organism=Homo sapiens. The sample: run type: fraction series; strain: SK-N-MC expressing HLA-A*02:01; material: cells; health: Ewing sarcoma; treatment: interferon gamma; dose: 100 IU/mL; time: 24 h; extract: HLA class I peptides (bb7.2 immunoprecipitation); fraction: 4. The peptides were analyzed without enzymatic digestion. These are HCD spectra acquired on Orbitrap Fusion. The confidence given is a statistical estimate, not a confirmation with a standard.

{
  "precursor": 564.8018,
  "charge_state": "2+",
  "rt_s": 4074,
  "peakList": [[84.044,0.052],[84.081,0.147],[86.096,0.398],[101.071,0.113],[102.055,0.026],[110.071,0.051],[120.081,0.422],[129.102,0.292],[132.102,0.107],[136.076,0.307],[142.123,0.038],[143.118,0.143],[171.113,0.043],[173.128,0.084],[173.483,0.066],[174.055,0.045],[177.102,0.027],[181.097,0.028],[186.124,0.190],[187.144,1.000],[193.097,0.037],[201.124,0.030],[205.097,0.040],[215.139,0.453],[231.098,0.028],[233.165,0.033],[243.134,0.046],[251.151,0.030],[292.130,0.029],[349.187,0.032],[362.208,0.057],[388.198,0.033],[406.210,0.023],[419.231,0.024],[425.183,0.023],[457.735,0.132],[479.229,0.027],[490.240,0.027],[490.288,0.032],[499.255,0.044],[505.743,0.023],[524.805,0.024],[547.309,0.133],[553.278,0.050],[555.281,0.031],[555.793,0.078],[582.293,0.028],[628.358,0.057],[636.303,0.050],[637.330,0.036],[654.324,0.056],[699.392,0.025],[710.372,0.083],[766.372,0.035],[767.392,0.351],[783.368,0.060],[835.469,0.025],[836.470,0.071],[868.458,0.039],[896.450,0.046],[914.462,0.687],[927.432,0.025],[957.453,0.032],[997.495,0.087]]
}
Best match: TLFGYGKTEL (confident)
PTMs: none; Monoisotopic mass: 1127.5863 Da; Explained intensity: 75%; Bonds covered: 7 of 9; Measured neutral mass: 1127.589 Da; Order not fixed by the main ion series: T1-L2, K7-T8
Peak annotations: 84.044 Imm-E-H2O; 84.081 Imm-K-NH3; 86.096 Imm-L/I; 102.055 Imm-E; 120.081 Imm-F; 132.102 y1; 136.076 Imm-Y; 177.102 FG-CO internal; 186.124 GK internal; 187.144 a2; 205.097 FG internal; 215.139 b2; 231.098 TE internal; 243.134 y2-H2O; 349.187 YGK internal; 362.208 b3; 406.210 GYGK internal; 419.231 b4; 425.183 FGYG internal; 457.735 y8(2+); 490.288 y4; 499.255 b9(2+); 547.309 y5; 555.793 p-H2O(2+); 582.293 b5; 710.372 y6; 767.392 y7; 868.458 b8; 896.450 y8-H2O; 914.462 y8; 997.495 b9